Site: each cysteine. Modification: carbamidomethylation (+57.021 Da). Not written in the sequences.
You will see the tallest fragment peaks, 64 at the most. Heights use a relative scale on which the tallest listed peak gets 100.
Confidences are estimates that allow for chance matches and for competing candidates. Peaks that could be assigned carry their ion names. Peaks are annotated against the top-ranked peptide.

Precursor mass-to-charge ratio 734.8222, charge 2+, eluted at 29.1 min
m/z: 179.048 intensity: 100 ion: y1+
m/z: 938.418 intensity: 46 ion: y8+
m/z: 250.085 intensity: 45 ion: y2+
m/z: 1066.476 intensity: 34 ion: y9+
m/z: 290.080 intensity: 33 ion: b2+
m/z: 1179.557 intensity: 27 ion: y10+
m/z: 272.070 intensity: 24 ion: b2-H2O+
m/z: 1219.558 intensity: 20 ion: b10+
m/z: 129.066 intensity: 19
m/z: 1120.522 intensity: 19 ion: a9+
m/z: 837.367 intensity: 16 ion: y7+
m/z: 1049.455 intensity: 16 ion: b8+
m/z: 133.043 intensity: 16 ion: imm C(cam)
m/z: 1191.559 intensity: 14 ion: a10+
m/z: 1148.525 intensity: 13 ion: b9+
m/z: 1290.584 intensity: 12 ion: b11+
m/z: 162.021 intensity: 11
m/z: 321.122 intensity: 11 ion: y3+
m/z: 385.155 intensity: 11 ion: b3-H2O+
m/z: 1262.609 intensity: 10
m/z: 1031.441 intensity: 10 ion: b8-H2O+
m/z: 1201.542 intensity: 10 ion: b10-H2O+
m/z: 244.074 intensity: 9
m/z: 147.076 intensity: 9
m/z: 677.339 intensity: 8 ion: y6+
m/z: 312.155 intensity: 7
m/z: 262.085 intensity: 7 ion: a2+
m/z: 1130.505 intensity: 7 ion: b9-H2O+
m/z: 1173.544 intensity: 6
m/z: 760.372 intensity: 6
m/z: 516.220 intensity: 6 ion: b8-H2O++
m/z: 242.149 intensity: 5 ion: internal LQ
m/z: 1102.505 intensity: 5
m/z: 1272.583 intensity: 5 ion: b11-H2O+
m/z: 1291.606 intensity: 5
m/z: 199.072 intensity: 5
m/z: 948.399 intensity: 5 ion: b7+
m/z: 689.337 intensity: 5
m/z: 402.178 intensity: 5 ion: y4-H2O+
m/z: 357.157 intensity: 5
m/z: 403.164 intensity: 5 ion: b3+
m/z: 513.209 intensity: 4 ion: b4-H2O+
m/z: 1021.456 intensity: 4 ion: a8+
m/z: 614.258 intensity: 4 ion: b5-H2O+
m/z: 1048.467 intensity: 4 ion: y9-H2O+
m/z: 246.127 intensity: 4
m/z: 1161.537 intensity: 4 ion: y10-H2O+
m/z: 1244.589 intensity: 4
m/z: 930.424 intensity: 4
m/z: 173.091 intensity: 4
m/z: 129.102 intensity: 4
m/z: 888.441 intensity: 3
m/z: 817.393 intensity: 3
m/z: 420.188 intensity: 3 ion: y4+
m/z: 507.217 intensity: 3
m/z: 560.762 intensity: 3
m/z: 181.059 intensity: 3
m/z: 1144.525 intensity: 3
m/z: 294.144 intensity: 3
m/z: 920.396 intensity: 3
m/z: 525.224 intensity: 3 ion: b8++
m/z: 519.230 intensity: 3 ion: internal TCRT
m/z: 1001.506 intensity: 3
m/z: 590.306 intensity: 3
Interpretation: ECLQTCRTVAAC
Estimated probability: 0.99
Calculated mass: 1467.6269 Da; Bond coverage: 10 of 11; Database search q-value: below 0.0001; Source protein: Protein AMBP (AMBP, P02760); Protein positions: 276-287; Species: Homo sapiens; Peptide ends: one end was not made by the enzyme; Order taken from the database: E1-C2

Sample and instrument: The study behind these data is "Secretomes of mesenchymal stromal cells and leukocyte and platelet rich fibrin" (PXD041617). organism=Homo sapiens. The study compares the secreted proteome of human bone marrow mesenchymal stromal cells with that of leukocyte- and platelet-rich fibrin, an established growth-factor therapy, in the context of wound healing and regeneration. Conditioned media from three donors per group were analysed by label-free quantitative proteomics, with an additional pooled sample per group. Experimental condition: material: L-PRF conditioned medium; extract: conditioned medium, 3 kDa ultrafiltration. The enzyme used for digestion was trypsin. The peptide ions were fragmented by HCD; the mass spectrometer was LTQ Orbitrap Elite.